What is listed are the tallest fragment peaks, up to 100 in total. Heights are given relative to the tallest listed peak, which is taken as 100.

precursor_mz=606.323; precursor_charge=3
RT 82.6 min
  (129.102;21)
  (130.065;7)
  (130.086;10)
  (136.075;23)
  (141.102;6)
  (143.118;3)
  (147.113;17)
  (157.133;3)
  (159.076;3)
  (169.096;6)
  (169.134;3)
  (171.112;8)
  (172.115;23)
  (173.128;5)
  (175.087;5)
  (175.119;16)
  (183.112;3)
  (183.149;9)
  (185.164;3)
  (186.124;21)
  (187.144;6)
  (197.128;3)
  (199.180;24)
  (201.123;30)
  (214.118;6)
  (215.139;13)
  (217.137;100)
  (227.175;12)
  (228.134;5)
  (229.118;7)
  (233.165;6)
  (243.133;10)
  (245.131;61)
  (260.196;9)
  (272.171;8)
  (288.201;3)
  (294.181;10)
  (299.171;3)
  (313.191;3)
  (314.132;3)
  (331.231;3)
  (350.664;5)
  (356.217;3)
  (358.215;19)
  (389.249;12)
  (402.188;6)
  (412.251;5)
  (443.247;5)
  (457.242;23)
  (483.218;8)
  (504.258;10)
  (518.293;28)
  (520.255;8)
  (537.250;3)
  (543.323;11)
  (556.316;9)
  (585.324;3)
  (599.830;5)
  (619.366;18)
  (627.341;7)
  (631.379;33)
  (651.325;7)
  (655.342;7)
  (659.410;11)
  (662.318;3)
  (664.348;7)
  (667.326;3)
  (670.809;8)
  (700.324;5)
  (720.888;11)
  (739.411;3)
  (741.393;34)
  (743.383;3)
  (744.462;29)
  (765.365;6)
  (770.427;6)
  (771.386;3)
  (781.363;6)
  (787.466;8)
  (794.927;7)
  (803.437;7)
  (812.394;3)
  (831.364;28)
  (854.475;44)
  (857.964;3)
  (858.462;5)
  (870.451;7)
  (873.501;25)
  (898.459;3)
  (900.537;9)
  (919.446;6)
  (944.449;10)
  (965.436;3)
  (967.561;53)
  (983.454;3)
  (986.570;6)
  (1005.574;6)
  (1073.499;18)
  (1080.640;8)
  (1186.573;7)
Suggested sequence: TPDRETMIELIETLR
Certainty: 99%
Mods: none
Formula: C77H133N21O27S
Monoisotopic mass: 1815.9400 Da
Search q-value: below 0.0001
Source protein: PCI domain-containing protein (100115111, A0A7M7G9N7)
Protein positions: 114-128
Species: Nasonia vitripennis
Neutral mass: 1815.947 Da
Order not fixed by the main ion series: P2-D3, R4-T6
Labelled peaks: 171.112 -> a2, 175.119 -> y1, 186.124 -> y3-18^2, 288.201 -> y2, 314.132 -> b3, 350.664 -> b6^2, 356.217 -> internal IEL, 389.249 -> y3, 518.293 -> y4, 537.250 -> b9^2, 631.379 -> y5, 700.324 -> b6, 744.462 -> y6, 765.365 -> b13^2, 831.364 -> b7, 858.462 -> y14^2, 873.501 -> y7, 944.449 -> b8, 986.570 -> y8, 1073.499 -> b9, 1186.573 -> b10
Apparently also in the isolation window: MLLLNAVYFK, 2+, precursor 606.35. Ions: 147.113 -> y1, 245.131 -> b2, 294.181 -> y2, 358.215 -> b3, 457.242 -> y3, 741.393 -> y6, 854.475 -> y7, 967.561 -> y8, 1080.640 -> y9

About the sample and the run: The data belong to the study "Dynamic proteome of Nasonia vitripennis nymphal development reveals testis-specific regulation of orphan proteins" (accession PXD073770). The biological material was derived from Nasonia vitripennis. The peptides come from proteins digested with trypsin. The instrument in this experiment was Q Exactive HF.